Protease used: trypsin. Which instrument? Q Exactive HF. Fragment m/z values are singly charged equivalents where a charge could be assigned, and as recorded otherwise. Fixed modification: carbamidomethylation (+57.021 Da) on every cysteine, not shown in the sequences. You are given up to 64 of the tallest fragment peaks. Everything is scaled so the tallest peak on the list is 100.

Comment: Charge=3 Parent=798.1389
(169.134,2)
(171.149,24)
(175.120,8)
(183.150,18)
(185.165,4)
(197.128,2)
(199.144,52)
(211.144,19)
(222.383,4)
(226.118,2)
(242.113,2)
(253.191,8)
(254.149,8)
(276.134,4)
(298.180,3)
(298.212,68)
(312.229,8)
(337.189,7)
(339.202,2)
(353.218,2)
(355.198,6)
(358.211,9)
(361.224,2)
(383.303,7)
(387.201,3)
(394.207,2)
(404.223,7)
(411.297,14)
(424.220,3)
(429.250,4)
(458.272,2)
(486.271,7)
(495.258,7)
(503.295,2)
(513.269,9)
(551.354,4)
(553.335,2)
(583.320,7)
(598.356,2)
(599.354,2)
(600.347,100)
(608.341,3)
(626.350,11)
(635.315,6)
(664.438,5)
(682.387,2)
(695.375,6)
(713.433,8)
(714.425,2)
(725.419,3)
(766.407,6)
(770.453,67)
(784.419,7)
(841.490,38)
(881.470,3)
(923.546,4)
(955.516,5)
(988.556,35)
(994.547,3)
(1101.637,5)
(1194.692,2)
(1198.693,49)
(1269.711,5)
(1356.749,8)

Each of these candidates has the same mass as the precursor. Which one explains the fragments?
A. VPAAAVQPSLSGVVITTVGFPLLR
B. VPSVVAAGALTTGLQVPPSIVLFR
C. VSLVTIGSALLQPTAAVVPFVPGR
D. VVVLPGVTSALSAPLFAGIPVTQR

D. The number of matched b and y ions is 3 for A, 3 for B, 1 for C and 18 for D.

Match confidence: 99%
Fragment matches: 600.347 (y5) | 298.212 (b3) | 770.453 (y7) | 199.144 (b2) | 1198.693 (y11) | 841.490 (y8) | 988.556 (y9) | 171.149 (a2) | 211.144 (internal LP) | 183.150 (internal LP-CO) | 411.297 (b4) | 358.211 (internal PLF) | 513.269 (internal PGVTSA) | 1356.749 (y13) | 312.229 (internal VVL) | 713.433 (y6) | 175.120 (y1) | 254.149 (internal PGV) | 404.223 (y3) | 383.303 (a4) | 583.320 (y5-NH3) | 486.271 (y4-NH3) | 355.198 (internal PGVT) | 1269.711 (y12) | 1101.637 (y10) | 664.438 (b7) | 429.250 (internal APLF) | 923.546 (b10) | 276.134 (internal FAG) | 387.201 (y3-NH3) | 339.202 (internal AGIP) | 169.134 (internal PV-CO) | 197.128 (internal PV) | 1194.692 (b13) | 599.354 (internal PLFAGI) | 503.295 (y4)